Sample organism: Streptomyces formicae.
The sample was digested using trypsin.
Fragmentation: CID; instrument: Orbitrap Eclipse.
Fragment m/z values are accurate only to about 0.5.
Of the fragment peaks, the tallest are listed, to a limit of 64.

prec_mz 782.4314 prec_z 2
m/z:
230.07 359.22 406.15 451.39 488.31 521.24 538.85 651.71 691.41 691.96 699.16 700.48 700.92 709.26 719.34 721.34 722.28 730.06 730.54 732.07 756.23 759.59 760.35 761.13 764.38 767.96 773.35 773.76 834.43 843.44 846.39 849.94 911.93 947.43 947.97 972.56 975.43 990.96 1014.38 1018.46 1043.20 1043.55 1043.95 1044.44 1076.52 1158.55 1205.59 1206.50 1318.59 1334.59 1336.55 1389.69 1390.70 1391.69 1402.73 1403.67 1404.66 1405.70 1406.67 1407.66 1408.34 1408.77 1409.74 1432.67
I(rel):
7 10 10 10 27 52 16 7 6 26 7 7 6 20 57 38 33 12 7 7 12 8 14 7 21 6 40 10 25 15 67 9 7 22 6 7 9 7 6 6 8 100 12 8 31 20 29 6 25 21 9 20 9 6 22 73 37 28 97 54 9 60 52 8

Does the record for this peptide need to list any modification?
Yes. Modification(s): a TMTpro tag on the N-terminus.

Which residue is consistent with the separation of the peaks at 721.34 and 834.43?
The gap comes to 113.09. The residue that fits is leucine or isoleucine (L/I), residue mass 113.08.

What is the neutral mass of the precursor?
1562.848 Da, where the mass equals 2 times (m/z − 1.00728).

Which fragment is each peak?
359.22: y3, 488.31: y4, 730.54: y6, 843.44: y7, 972.56: y8, 1043.55: y9, 1158.55: y10, 406.15: b1, 521.24: b2, 721.34: b4, 834.43: b5, 947.43: b6, 1076.52: b7, 1205.59: b8, 1318.59: b9, 1389.69: b10, 773.35: parent-H2O^2, 1206.50: b8 iso1, 1390.70: b10 iso1

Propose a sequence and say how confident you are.
[+304.2071]-TDAELLEELAR (confidence 0.99)

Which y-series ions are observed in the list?
y3, y4, y6, y7, y8, y9 and y10.